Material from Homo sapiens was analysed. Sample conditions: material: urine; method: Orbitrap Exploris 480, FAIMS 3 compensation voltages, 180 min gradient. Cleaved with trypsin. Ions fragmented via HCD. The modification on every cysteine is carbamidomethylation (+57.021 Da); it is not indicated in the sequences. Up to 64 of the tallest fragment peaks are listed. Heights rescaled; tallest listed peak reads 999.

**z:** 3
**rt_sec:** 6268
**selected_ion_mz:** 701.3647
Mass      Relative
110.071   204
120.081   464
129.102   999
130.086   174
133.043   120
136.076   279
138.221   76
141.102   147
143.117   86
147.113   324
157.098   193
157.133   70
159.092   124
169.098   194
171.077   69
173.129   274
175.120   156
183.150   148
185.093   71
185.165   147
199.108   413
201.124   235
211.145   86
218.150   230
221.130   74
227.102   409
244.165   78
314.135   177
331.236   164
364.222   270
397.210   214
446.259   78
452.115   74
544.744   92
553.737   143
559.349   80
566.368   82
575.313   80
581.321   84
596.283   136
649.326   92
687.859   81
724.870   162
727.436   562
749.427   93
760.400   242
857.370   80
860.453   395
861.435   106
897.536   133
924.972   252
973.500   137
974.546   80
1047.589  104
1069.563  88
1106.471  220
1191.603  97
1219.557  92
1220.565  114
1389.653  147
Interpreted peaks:
147.113	y1
218.150	y2
331.236	y3
446.259	y4
559.349	y5
727.436	y7
364.222	y7++
897.536	y9
724.870	y16++
760.400	y17++
860.453	y19++
924.972	y20++
973.500	y21++
157.098	b2
130.086	y1-NH3
201.124	y2-NH3
129.102	a2
141.102	int(PA-CO)
169.098	int(PA)
183.150	int(LP-CO)
199.108	int(PE-CO)
211.145	int(LP)
227.102	int(PE)
314.135	int(PES)
397.210	int(PALD)
Rank 1: GVPESLASGEGAGAGLPALDLAK plus a sodium ion in place of a proton (+21.982 Da), site not determined, fairly confident
From protein: Putative hydrolase DDAH2 (DDAH2, O95865)